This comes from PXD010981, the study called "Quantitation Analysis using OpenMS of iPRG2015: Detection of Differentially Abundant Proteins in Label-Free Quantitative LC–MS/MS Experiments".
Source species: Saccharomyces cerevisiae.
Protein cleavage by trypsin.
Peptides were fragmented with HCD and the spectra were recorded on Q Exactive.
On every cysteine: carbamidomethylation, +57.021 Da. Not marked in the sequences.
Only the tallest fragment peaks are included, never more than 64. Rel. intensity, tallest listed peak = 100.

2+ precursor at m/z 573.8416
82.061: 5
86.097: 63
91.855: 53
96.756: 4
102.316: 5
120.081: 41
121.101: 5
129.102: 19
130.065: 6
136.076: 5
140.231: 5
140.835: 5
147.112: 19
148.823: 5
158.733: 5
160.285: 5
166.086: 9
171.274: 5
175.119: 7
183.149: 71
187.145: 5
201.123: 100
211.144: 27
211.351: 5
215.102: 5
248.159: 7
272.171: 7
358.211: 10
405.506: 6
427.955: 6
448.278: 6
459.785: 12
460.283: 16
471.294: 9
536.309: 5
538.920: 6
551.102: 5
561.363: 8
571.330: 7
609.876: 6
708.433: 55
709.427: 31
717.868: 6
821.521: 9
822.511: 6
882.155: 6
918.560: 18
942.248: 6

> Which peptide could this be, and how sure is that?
{"DIPIFILSTK": "firm, 99%"}

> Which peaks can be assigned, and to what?
ion	m/z
imm. L/I	86.097
imm. F	120.081
y1-H2O	129.102
y1	147.112
int(IP-CO)	183.149
a2	201.123
int(IP)	211.144
y2	248.159
int(PIF)	358.211
y4	448.278
y8 2+	459.785
int(IPIF)	471.294
y5	561.363
y6	708.433
y7	821.521
y8	918.560

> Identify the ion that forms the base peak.
m/z 201.123 is a2: the first 2 residues (DI), charge 1+, minus CO.

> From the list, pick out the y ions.
y1, y2, y4, y5, y6, y7 and y8.

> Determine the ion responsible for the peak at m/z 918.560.
Ion y8 is the peak at m/z 918.560: the last 8 residues (PIFILSTK), charge 1+.